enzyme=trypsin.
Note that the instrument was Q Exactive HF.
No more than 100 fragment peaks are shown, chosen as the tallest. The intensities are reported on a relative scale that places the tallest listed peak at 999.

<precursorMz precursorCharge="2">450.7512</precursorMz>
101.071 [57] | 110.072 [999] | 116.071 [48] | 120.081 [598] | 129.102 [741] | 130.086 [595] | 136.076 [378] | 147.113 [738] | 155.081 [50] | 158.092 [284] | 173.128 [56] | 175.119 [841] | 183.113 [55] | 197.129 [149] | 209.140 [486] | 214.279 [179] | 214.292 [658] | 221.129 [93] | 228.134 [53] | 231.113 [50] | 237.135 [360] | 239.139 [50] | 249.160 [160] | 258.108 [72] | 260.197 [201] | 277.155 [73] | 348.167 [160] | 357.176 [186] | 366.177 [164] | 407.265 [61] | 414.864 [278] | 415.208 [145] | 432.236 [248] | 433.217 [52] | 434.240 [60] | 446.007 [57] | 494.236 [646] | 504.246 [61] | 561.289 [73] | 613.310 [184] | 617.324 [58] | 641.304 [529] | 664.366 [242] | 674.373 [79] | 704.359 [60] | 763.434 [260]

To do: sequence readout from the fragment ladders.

The precursor has m/z 450.7512 and charge 2+, which gives a neutral mass of 899.488 Da.

Reading from the C-terminal end, the y series starts at water plus a proton (19.018):
y1 147.113: +128.095 = K
y2 260.197: +113.084 = L/I
y3 407.265: +147.068 = F
y5 664.366: +257.101 = tentatively A + W, or C(+57.02) + P, or E + Q, order unknown
y6 763.434: +99.068 = V
MH+ - last y ion: 137.06 = H

The b ions, taken from the N-terminus, build up from a proton (1.007):
b2 237.135: +236.128 = tentatively H + V, order unknown
b3 366.177: +129.042 = E
b4 494.236: +128.059 = Q
b5 641.304: +147.068 = F
How far from the last b ion to MH+ minus water? 241.18 = tentatively K + L/I, order unknown

The peptide matched here is HVEQFIK; its mass is calculated as 899.487 Da. Caveat: nothing in these steps tells L from I.

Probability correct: 99%
Peaks accounted for: 101.071 (immonium Q); 110.072 (immonium H); 120.081 (immonium F); 129.102 (y1-H2O); 130.086 (y1-NH3); 147.113 (y1); 209.140 (a2); 237.135 (b2); 258.108 (internal EQ); 260.197 (y2); 348.167 (b3-H2O); 357.176 (internal VEQ); 366.177 (b3); 407.265 (y3); 494.236 (b4); 504.246 (internal VEQF); 613.310 (a5); 641.304 (b5); 664.366 (y5); 763.434 (y6)